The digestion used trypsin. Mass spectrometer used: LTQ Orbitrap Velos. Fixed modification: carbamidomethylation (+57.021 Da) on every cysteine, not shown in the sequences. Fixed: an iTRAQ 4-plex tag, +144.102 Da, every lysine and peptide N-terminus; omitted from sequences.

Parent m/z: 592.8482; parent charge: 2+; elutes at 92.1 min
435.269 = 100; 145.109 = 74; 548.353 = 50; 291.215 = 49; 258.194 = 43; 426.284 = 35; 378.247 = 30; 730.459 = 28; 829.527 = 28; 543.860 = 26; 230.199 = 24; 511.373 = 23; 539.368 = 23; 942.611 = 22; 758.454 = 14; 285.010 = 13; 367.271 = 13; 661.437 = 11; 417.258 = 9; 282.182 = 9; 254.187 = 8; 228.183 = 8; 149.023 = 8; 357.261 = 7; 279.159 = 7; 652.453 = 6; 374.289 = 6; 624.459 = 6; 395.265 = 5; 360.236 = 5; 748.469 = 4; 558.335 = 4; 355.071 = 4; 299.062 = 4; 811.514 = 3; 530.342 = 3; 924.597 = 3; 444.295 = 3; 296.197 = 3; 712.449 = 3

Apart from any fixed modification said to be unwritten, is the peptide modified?
The answer is yes: phosphorylation on S3.

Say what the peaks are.
435.269  y3
145.109  tag ion
548.353  y4
291.215  y1
258.194  b1
426.284  b3-98
378.247  y2
730.459  y6-98
829.527  y7-98
543.860  precursor-98^2
230.199  a1
539.368  b4-98
661.437  y5
417.258  y3-18
357.261  b2
652.453  b5-98
360.236  y2-18
530.342  y4-18

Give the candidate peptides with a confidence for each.
LVS[+79.9663]LIGSK, probability 0.99

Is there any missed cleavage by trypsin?
None were missed.

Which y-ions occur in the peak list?
y1, y2, y3, y4 and y5.

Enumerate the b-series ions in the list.
b1 and b2.